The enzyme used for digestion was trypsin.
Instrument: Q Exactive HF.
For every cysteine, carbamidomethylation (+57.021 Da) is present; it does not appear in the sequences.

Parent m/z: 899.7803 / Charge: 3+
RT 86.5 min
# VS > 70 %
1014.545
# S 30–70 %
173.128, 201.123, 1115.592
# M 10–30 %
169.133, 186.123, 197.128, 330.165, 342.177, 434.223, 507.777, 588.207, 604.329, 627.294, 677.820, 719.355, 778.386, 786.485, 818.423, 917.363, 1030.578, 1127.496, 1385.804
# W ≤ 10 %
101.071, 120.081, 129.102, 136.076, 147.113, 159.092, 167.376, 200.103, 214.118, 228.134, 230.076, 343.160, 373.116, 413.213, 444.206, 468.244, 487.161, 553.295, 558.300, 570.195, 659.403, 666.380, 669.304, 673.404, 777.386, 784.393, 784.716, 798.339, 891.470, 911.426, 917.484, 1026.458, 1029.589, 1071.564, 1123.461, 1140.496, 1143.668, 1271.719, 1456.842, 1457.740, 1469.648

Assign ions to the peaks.
mz,ion
147.113,y1 +K
434.223,y4 +SAE
604.329,y6 +GI
719.355,y7 +D
818.423,y8 +V
917.484,y9 +V
1014.545,y10 +P
507.777,y10++
1115.592,y11 +T
558.300,y11++
1457.740,y14 +DNI
201.123,b2 +SL
330.165,b3 +E
917.363,b8
1127.496,b10 +PI
1469.648,b13 +IDN
129.102,y1-H2O
173.128,a2
169.133,internal PV-CO
197.128,internal PV
228.134,internal NI
230.076,internal DN
343.160,internal IDN
373.116,internal PCD
444.206,internal DNIT
468.244,internal PVVDG
487.161,internal PCDN
553.295,internal PIIDN
588.207,internal PCDNT
666.380,internal PIIDNI

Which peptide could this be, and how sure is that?
1. SLEPCDNTPIIDNITPVVDGISAEK (near certain)

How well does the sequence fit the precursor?
Taking 899.7811 as the calculated m/z, the error equals -0.9 ppm.

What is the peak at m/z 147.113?
m/z 147.113 represents y1, namely the last residue (K), charge 1+.

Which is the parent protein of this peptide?
Kinesin heavy chain isoform 5C (Kif5c, P28738), residues 389 to 413; the same sequence is also encoded elsewhere (other genes: 2).

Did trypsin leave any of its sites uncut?
No.